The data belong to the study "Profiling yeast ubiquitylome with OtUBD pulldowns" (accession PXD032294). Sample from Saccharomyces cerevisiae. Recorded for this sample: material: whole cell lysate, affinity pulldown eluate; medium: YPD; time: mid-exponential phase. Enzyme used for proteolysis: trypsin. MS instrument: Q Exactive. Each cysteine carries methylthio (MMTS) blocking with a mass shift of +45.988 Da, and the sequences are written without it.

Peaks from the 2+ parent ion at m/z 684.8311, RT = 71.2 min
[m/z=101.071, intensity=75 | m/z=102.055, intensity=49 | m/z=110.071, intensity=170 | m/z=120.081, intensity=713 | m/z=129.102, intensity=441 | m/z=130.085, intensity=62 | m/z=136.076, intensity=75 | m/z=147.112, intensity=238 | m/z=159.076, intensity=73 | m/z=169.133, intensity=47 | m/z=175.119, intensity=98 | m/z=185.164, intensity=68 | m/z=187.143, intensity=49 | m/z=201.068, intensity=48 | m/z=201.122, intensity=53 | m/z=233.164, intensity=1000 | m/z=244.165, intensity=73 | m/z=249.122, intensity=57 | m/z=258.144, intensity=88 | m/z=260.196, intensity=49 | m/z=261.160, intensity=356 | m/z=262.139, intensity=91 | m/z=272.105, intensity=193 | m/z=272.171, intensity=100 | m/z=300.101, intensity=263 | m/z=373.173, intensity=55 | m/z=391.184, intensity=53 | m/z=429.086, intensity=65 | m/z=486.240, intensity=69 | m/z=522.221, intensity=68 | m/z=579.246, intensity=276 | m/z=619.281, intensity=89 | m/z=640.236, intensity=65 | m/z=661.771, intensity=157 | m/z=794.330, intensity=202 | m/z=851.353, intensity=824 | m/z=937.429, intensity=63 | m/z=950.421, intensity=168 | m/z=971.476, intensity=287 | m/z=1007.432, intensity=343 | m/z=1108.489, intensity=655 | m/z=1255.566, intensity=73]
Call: IFTGVGSQGMEDK, very likely
Elemental formula: C58H93N15O21S; Calculated monoisotopic mass: 1367.6391 Da; Mass error: +6.2 ppm; Matched intensity: 75%; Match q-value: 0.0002
Annotated peaks: 147.112 = y1, 262.139 = y2, 391.184 = y3, 522.221 = y4, 579.246 = y5, 794.330 = y7, 851.353 = y8, 950.421 = y9, 1007.432 = y10, 1108.489 = y11, 1255.566 = y12, 261.160 = b2, 129.102 = y1-H2O, 130.085 = y1-NH3, 373.173 = y3-H2O, 619.281 = y12-H2O^2, 233.164 = a2, 159.076 = internal-TG, 249.122 = internal-FT, 258.144 = internal-TGV, 101.071 = Imm-Q, 102.055 = Imm-E, 120.081 = Imm-F